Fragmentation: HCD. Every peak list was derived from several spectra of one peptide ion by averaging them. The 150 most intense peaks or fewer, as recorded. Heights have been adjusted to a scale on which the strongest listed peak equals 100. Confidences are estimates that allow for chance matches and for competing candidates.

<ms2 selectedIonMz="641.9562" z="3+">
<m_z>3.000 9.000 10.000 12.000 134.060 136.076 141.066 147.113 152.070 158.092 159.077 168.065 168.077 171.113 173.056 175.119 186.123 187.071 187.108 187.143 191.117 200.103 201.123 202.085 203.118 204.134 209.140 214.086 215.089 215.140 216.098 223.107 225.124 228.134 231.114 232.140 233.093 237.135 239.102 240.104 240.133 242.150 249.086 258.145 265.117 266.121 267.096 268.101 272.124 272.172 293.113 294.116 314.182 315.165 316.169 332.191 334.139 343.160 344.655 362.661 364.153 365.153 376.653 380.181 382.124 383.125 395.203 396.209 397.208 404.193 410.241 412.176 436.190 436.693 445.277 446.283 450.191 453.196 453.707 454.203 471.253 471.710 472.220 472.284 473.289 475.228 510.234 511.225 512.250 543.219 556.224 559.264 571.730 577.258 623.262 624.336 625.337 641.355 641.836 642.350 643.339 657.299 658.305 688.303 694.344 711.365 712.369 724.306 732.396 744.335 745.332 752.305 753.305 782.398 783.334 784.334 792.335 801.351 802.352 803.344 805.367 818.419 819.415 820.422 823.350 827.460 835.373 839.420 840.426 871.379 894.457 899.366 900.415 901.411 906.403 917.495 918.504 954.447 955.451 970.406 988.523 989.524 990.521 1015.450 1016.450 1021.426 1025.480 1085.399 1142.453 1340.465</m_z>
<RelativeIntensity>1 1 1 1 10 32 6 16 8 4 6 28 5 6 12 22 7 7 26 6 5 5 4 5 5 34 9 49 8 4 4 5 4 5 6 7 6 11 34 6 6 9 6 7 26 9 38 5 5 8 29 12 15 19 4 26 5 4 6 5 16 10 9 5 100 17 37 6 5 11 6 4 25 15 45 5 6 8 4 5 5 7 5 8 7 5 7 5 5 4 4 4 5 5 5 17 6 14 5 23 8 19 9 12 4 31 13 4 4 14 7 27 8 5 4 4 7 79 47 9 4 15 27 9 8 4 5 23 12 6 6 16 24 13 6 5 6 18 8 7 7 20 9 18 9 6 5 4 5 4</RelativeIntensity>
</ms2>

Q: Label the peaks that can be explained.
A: y1 +K = 147.113; y2 +G = 204.134; y3 +Q = 332.191; y4 +L = 445.277; y5 +Y[+15.9949] = 624.336; y6 +S = 711.365; y7 +A = 782.398; y8 +G = 839.420; y9 +D = 954.447; y10 +A = 1025.480; b5 = 623.262; b6 +E = 752.305; b6++ = 376.653; b7 +F = 899.366; b7++ = 450.191; b8 +A = 970.406; b9++ +D = 543.219; b10 +G = 1142.453; b10++ = 571.730; y2-H2O = 186.123; y2-NH3 = 187.108; y3-H2O = 314.182; y3-NH3 = 315.165; y6-NH3 = 694.344; b2-CH4SO = 231.114; b5-CH4SO = 559.264; b6-CH4SO = 688.303; b7-CH4SO = 835.373; b8-CH4SO = 906.403; b9-CH4SO = 1021.426; a6 = 724.306; a7 = 871.379; internal GAS = 216.098; internal FAD = 334.139; internal SY[+15.9949]L = 380.181; immonium Y = 136.076; y3-NH3 13C = 316.169; y4 13C = 446.283; y5 13C = 625.337; y6 13C = 712.369; b6 13C = 753.305; y8 13C = 840.426; y9 13C = 955.451

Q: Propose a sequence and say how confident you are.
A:
* FM[+15.9949]GRDEFADGASY[+15.9949]LQGK	secure

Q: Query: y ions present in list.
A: y1, y2, y3, y4, y5, y6, y7, y8, y9 and y10.